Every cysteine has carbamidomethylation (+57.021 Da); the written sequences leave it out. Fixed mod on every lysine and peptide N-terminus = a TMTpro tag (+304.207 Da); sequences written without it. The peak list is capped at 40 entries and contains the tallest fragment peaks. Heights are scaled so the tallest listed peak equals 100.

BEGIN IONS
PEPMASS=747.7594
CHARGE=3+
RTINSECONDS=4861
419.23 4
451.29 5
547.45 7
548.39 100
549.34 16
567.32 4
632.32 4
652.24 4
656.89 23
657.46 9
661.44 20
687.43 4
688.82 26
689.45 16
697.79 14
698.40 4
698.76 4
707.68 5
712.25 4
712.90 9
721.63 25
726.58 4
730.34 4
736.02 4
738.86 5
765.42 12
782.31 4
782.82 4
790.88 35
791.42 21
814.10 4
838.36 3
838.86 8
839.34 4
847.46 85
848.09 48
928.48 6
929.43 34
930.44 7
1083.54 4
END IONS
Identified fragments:
ion	m/z
y1	451.29
y2	548.39
y3	661.44
y9++	656.89
b1	419.23
b6	929.43
b8	1083.54
b11++	697.79
b12++	790.88
b10-H2O++	632.32
b11-H2O++	688.82
y4 or b13++	847.46
y2 13C	549.34
b6 13C	930.44
Call: NPQNGNPGPTLWLPK
P(correct): 99%
PTMs: only the fixed ones
Theoretical neutral mass: 2240.2563 Da
Share of listed intensity explained: 62%
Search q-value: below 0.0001
Order not fixed by the main ion series: P2-N6, P7-G8, P9-L11

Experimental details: The sample originates from Streptomyces formicae. Recorded for this sample: material: whole-cell biomass; medium: SFM agar; time: 5 days growth. Proteins were digested with trypsin. Data were collected with CID fragmentation on Orbitrap Eclipse. Low-resolution MS/MS; allow 0.5 m/z on fragment masses.